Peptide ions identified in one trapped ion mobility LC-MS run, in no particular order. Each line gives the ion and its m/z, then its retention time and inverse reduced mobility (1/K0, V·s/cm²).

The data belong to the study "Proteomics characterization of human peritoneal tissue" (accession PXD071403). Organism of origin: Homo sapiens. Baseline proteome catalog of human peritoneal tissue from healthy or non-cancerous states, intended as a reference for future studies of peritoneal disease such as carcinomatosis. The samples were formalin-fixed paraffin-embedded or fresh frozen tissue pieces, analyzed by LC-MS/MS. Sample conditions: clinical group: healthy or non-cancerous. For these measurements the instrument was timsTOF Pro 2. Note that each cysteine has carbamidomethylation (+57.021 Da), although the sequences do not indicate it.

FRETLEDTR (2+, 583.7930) RT 10.0 min; 1/K0 = 0.884
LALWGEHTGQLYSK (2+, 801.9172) RT 41.8 min; 1/K0 = 1.055
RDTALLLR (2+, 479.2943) RT 14.0 min; 1/K0 = 0.819
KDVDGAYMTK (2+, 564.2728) RT 7.2 min; 1/K0 = 0.860
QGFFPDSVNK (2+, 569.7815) RT 21.1 min; 1/K0 = 0.829
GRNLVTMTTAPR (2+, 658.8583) RT 12.1 min; 1/K0 = 0.941
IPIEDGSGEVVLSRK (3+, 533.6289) RT 18.5 min; 1/K0 = 0.821
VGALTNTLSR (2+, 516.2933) RT 14.4 min; 1/K0 = 0.805
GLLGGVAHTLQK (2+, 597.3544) RT 42.1 min; 1/K0 = 0.935
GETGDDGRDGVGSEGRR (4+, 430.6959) RT 4.3 min; 1/K0 = 0.735
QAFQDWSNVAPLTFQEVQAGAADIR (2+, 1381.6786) RT 38.3 min; 1/K0 = 1.330
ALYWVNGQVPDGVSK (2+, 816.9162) RT 27.9 min; 1/K0 = 1.021
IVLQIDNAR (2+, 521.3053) RT 18.7 min; 1/K0 = 0.837
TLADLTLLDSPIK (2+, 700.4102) RT 35.9 min; 1/K0 = 0.973
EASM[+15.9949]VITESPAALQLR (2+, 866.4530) RT 25.9 min; 1/K0 = 1.064
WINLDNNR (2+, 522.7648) RT 18.4 min; 1/K0 = 0.809
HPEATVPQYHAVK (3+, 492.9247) RT 9.6 min; 1/K0 = 0.788
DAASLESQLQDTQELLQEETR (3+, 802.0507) RT 36.5 min; 1/K0 = 0.974